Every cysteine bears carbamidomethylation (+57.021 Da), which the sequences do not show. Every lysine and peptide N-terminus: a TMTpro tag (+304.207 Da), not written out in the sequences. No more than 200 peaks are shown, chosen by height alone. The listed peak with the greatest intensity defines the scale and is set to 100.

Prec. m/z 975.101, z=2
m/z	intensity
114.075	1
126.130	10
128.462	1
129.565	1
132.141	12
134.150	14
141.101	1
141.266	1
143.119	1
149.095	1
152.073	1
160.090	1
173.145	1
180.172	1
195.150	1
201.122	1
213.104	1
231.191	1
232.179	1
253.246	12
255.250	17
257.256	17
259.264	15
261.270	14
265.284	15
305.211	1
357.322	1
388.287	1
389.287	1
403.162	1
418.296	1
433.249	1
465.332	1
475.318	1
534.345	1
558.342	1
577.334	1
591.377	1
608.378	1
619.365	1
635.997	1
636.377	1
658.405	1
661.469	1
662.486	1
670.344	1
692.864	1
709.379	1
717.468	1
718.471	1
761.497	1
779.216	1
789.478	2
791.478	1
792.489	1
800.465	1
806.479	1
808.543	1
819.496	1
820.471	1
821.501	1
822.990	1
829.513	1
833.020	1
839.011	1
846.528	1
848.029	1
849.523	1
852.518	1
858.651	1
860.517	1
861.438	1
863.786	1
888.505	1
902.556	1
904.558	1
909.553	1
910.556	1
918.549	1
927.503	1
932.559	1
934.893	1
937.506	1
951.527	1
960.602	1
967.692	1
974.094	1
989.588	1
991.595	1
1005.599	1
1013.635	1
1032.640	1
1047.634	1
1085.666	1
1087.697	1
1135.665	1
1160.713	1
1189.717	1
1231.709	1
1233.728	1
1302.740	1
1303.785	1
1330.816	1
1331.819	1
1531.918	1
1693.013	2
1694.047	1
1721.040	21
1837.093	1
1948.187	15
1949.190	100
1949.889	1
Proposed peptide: LGGSAVISLEGKPL (prob. 90%)
Mods: only the fixed ones | Chemical formula: C76[13C]14H155N17[15N]4O25 | Calculated monoisotopic mass: 1948.1854 Da | Intensity explained: 57% | Taxon: Cricetulus griseus | Neutral mass: 1948.187 Da | Residues the ladder does not order: G3-S4, A5-V6, L9-E10
Fragment annotation: reporter ion 126.130 | reporter ion 132.141 | reporter ion 134.150 | b1 418.296 | b2 475.318 | a4 591.377 | b4 619.365 | y3 661.469 | y4 718.471 | b6 789.478 | y5-H2O 829.513 | b12-NH3++ 852.518 | b7 902.556 | b13++ 909.553 | y6 960.602 | b8 989.588 | y7 1047.634 | y8 1160.713 | b10 1231.709 | y10 1330.816 | y10 M+1 1331.819 | y13 1531.918 | b12 1721.040 | precursor 1949.190

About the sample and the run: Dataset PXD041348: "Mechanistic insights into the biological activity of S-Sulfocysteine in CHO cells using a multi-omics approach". The origin of the sample is Cricetulus griseus. Sample conditions: run type: fraction series; strain: CHO-K1 GS; material: cells; extract: tryptic peptides, high pH reversed-phase fraction; fraction: fraction 4. Cleaved with trypsin. Run on timsTOF Pro.